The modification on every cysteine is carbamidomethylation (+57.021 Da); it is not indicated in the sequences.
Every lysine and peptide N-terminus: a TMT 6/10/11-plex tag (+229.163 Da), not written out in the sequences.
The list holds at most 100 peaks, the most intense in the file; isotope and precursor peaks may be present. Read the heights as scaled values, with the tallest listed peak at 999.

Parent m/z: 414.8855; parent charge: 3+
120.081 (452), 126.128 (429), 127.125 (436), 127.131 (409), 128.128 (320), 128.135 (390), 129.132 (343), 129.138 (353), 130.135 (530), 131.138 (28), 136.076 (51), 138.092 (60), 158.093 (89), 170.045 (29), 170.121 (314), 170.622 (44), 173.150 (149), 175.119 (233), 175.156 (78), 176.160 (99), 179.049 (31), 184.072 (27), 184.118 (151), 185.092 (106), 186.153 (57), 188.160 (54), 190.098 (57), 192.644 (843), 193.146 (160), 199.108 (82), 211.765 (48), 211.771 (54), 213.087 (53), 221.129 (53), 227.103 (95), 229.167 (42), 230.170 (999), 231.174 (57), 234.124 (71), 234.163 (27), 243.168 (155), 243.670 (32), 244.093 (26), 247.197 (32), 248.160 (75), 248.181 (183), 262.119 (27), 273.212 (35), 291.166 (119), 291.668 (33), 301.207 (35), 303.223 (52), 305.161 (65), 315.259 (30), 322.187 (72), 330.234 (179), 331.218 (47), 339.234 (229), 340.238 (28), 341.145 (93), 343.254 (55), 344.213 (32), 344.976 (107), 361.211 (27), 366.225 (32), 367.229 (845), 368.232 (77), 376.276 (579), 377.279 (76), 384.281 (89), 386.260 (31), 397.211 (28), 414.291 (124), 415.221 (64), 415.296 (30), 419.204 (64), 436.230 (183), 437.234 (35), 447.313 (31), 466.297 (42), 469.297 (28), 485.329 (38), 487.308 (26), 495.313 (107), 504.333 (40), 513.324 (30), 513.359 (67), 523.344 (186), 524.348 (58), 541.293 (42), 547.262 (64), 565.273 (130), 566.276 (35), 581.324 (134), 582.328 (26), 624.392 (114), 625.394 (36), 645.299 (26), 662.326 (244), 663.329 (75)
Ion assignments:
175.12: y1
322.19: y2
436.23: y3
565.27: y4
662.33: y5
367.23: b1
184.12: b1²⁺
466.30: b2
581.32: b3
291.17: b3²⁺
158.09: y1-NH3
305.16: y2-NH3
419.20: y3-NH3
547.26: y4-H2O
645.30: y5-NH3
339.23: a1
341.15: PEN internal
120.08: immonium F
230.17: whole tag
126.13: reporter
127.13: reporter
127.13: reporter
128.13: reporter
128.14: reporter
129.13: reporter
129.14: reporter
130.14: reporter
131.14: reporter
231.17: whole tag M+1
291.67: b3²⁺ M+1
340.24: a1 M+1
368.23: b1 M+1
437.23: y3 M+1
566.28: y4 M+1
582.33: b3 M+1
663.33: y5 M+1
Hits:
  HVDPENFR 99%
PTMs: only the fixed ones
Chemical formula: C52[13C]4H84N15[15N]O16
Theoretical neutral mass: 1241.6356 Da
Mass error: -0.7 ppm
Share of listed intensity explained: 58%
Neutral mass: 1241.635 Da
Cleavage: one end was not made by the enzyme
Order not fixed by the main ion series: none

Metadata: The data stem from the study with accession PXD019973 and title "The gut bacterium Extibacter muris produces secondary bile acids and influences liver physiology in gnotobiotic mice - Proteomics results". In terms of species, the sample is from Mus musculus. Sample details: material: liver. The protease here was trypsin. The peptides were measured on Q Exactive HF.